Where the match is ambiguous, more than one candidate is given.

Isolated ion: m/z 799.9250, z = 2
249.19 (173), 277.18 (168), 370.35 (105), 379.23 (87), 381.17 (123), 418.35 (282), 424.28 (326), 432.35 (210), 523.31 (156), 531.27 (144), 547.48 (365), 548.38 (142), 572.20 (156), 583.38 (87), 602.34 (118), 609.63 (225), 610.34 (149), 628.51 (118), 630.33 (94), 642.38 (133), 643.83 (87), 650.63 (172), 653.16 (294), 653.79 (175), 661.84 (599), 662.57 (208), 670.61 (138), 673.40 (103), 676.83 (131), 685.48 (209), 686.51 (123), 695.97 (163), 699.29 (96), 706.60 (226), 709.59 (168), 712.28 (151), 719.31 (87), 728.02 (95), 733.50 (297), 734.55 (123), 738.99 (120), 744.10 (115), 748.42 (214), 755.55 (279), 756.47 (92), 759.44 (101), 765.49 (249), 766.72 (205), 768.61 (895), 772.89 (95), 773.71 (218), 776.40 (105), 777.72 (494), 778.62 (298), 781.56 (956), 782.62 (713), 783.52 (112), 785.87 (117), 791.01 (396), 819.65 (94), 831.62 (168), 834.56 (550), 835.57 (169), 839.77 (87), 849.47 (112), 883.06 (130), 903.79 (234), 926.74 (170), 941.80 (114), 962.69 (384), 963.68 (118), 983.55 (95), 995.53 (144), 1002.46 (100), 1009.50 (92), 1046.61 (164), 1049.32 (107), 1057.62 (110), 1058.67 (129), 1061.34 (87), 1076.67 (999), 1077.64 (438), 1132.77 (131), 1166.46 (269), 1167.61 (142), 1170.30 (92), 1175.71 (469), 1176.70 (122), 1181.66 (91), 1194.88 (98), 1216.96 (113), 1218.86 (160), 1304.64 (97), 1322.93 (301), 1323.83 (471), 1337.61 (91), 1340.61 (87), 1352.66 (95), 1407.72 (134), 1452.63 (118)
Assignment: LYFVNQTSVEGTIK (99%)
PTMs: none; Calculated monoisotopic mass: 1597.8352 Da; Cleavages seen: 8 of 13; Order taken from the database: L1-Y2, S8-V9, G11-K14
Ions assigned: 249.19 [a2]; 277.18 [b2]; 418.35 [y4]; 424.28 [b3]; 523.31 [b4]; 547.48 [y5]; 548.38 [y5 M+1]; 661.84 [y12++]; 733.50 [y7]; 734.55 [y7 M+1]; 748.42 [b6-NH3]; 765.49 [b6]; 791.01 [prec-H2O++]; 834.56 [y8]; 835.57 [y8 M+1]; 849.47 [b7-NH3]; 962.69 [y9]; 963.68 [y9 M+1]; 1058.67 [y10-H2O]; 1076.67 [y10]; 1077.64 [y10 M+1]; 1175.71 [y11]; 1176.70 [y11 M+1]; 1181.66 [b10]; 1322.93 [y12]

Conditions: The analysed material came from Clostridioides difficile 050-P50-2011. The study examines how Clostridioides difficile adapts to iron limitation and what role the ferric uptake regulator Fur plays, using transcriptomics, proteomics and metabolomics. Wild type and a fur mutant were grown in minimal medium with low (0.2 µM) or high (15 µM) iron and harvested in exponential phase. Experimental condition: material: cells (cytoplasmic proteome); genotype: wild type; treatment: high iron; dose: 15 µM iron; time: exponential growth phase; medium: Clostridium difficile minimal medium (CDMM). Proteins were digested with trypsin. MS/MS on LTQ Orbitrap Elite, fragmentation by CID. Fragment m/z values are accurate only to about 0.5.